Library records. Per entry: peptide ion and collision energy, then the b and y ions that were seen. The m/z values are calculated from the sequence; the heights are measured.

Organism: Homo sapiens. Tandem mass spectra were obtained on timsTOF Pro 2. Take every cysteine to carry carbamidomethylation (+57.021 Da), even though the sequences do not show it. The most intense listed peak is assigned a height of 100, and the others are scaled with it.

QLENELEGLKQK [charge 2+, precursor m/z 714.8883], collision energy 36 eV
371.193		70 "b3+"
403.266		81 "y3+"
516.350		57 "y4+"
573.372		81 "y5+"
614.278		14 "b5+"
702.414		39 "y6+"
727.362		100 "b6+"
815.499		58 "y7+"
913.426		14 "b8+"
944.541		51 "y8+"
1058.584		29 "y9+"
1154.605		16 "b10+"
1187.627		32 "y10+"

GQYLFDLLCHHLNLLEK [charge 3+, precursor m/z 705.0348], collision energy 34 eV
276.155		44 "y2+"
349.151		100 "b3+"
389.239		21 "y3+"
502.324		25 "y4+"
582.303		7 "y9++"
616.366		8 "y5+"
638.845		35 "y10++"
695.387		25 "y11++"
729.451		36 "y6+"
752.901		19 "y12++"
826.435		54 "y13++"
866.509		21 "y7+"
882.977		32 "y14++"
964.509		53 "y15++"
1003.568		46 "y8+"
1163.599		8 "y9+"
1276.683		6 "y10+"

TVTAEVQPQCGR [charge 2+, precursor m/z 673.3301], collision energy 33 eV
201.123		20 "b2+"
302.171		15 "b3+"
373.208		18 "b4+"
392.171		3 "y3+"
502.251		25 "b5+"
520.230		5 "y4+"
601.319		13 "b6+"
617.282		100 "y5+"
729.378		9 "b7+"
745.341		48 "y6+"
844.409		26 "y7+"
973.452		7 "y8+"
1044.489		18 "y9+"
1145.537		11 "y10+"

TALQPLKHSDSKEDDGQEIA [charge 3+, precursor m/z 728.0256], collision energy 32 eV
286.176		31 "b3+"
414.235		28 "b4+"
488.782		60 "b9++"
517.262		34 "y5+"
546.246		47 "y10++"
546.296		25 "b10++"
747.316		26 "y7+"
833.408		67 "b15++"
925.948		58 "b17++"
990.469		52 "b18++"
1005.492		44 "y18++"
1047.011		100 "b19++"
1091.485		22 "y10+"
1430.603		11 "y13+"

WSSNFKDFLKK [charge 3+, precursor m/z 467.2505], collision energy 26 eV
275.208		35 "y2+"
388.292		35 "y3+"
463.279		89 "y7++"
520.300		26 "y8++"
535.360		49 "y4+"
563.816		89 "y9++"
607.332		100 "y10++"
627.319		91 "b10++"
650.387		43 "y5+"
778.482		11 "y6+"
865.384		48 "b7+"
925.551		20 "y7+"

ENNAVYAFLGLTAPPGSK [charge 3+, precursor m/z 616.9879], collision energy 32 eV
244.093		51 "b2+"
291.166		26 "y3+"
388.219		34 "y4+"
429.173		6 "b4+"
485.272		100 "y5+"
528.241		8 "b5+"
556.309		36 "y6+"
579.830		17 "y12++"
657.357		24 "y7+"
762.342		7 "b7+"
770.441		15 "y8+"
827.462		19 "y9+"
940.546		16 "y10+"
1079.516		41 "b10+"
1087.615		14 "y11+"

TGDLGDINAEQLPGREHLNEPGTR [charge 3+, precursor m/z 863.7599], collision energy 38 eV
274.103		12 "b3+"
387.187		78 "b4+"
444.209		57 "b5+"
462.238		43 "y8++"
559.236		54 "b6+"
672.320		12 "b7+"
673.326		25 "y6+"
681.847		31 "y12++"
802.419		29 "y14++"
866.940		100 "y15++"
902.435		12 "b17++"
902.458		12 "y16++"
958.977		77 "b18++"
959.480		39 "y17++"
1016.022		64 "y18++"
1102.046		76 "y20++"
1158.588		66 "y21++"